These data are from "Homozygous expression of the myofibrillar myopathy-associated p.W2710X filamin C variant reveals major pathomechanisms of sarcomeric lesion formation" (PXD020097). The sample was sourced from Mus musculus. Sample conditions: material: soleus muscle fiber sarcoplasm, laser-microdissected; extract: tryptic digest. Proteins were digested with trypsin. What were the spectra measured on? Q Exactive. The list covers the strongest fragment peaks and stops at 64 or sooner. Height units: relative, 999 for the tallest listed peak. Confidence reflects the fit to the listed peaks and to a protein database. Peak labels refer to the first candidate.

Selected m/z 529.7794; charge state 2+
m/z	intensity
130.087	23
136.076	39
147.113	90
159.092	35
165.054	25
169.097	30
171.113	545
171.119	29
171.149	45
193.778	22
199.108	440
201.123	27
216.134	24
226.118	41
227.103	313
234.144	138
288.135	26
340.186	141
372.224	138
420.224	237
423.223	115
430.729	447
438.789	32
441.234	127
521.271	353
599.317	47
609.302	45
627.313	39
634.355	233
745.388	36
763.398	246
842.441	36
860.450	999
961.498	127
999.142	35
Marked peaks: {"147.113": "y1+", "234.144": "y2+", "420.224": "y3+", "521.271": "y4+", "634.355": "y5+", "763.398": "y6+", "860.450": "y7+", "430.729": "y7++", "961.498": "y8+", "199.108": "b2+", "130.087": "y1-NH3+", "216.134": "y2-H2O+", "745.388": "y6-H2O+", "842.441": "y7-H2O+", "171.113": "a2+", "227.103": "internal PE", "288.135": "internal TW", "340.186": "internal PEI", "441.234": "internal TPEI", "627.313": "internal PEITW", "159.092": "Imm-W"}
Likeliest peptide: PTPEITWSK
Estimated confidence: 0.99
Modifications: none
Elemental formula: C49H75N11O15
Calculated monoisotopic mass: 1057.5444 Da
Mass error: -0.2 ppm
Share of listed intensity explained: 87%
Backbone bonds with an ion: 8 of 8
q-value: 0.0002
Source protein: Titin (Ttn, A2ASS6)
Protein positions: 25841-25849
Protein's organism: Mus musculus
Residues the ladder does not order: none